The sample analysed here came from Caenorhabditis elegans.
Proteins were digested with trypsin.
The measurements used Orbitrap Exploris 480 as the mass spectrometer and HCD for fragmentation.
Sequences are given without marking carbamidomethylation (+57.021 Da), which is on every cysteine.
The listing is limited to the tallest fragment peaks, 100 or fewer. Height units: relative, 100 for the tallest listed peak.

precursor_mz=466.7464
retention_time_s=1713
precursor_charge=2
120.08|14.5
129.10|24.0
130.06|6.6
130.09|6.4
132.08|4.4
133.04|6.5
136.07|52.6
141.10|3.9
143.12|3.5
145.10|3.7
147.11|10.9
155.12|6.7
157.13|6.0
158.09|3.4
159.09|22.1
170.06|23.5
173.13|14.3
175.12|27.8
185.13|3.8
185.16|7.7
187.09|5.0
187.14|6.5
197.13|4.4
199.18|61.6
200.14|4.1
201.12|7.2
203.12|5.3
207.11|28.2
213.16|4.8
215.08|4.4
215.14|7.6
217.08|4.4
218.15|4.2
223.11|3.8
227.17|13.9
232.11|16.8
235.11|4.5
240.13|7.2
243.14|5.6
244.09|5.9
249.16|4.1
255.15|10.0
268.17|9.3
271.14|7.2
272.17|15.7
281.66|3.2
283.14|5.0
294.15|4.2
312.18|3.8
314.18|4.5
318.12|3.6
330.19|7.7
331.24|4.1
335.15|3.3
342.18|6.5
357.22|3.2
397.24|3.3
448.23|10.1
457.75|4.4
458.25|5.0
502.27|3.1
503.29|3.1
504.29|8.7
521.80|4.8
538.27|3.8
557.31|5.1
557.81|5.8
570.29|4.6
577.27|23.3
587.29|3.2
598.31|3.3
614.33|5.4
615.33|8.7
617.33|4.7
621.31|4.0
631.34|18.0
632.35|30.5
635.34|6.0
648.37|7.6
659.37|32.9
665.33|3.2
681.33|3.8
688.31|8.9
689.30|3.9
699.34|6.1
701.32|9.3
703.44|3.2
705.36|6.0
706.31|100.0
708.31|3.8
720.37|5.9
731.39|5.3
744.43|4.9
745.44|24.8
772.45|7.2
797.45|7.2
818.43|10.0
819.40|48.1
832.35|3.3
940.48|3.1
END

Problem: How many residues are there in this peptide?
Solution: Its length is 7 residues.

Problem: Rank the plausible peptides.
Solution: ILEELCR (0.99)

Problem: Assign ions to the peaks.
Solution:
m/z 133.04: immonium C(cam)
m/z 158.09: y_1-NH3
m/z 175.12: y_1
m/z 199.18: a_2
m/z 227.17: b_2
m/z 318.12: y_2-NH3
m/z 335.15: y_2
m/z 448.23: y_3
m/z 577.27: y_4
m/z 706.31: y_5
m/z 819.40: y_6

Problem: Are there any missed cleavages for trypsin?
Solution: No.

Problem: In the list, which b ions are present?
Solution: b2.

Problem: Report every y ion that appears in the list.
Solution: y1, y2, y3, y4, y5 and y6.